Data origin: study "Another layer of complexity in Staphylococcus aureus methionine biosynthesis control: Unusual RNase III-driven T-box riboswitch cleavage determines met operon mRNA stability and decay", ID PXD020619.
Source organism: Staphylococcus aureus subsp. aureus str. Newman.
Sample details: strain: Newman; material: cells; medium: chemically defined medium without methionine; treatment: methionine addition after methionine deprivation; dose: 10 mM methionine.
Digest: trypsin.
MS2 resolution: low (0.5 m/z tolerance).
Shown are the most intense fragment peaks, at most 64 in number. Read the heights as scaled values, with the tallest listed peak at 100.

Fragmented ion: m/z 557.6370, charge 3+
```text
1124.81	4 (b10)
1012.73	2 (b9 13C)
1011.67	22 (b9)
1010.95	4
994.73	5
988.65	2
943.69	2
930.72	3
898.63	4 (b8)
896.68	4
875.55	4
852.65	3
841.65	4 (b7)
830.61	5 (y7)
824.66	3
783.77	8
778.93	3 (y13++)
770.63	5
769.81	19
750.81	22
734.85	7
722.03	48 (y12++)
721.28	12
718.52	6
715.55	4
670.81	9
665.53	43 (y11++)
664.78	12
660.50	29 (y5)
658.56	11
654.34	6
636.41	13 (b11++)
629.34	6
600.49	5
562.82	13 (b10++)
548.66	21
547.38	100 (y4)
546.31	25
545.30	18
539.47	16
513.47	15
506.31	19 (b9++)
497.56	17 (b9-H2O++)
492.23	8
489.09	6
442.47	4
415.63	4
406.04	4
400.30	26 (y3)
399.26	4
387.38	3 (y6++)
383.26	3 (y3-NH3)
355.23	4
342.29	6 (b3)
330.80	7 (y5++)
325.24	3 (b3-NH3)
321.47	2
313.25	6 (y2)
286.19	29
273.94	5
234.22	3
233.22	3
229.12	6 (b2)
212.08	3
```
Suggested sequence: NNIDK[+8.0142]TFGLIFSQR[+10.0083]
Estimated confidence: 99%
Modifications: a heavy SILAC label on K5 and a heavy SILAC label on R14
Elemental formula: C62[13C]12H117N15[15N]6O22
Bond coverage: 9 of 13
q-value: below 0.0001
Protein: Adenylosuccinate lyase (purB, Q99SX9)
Taxon: Staphylococcus aureus
Observed mass: 1669.889 Da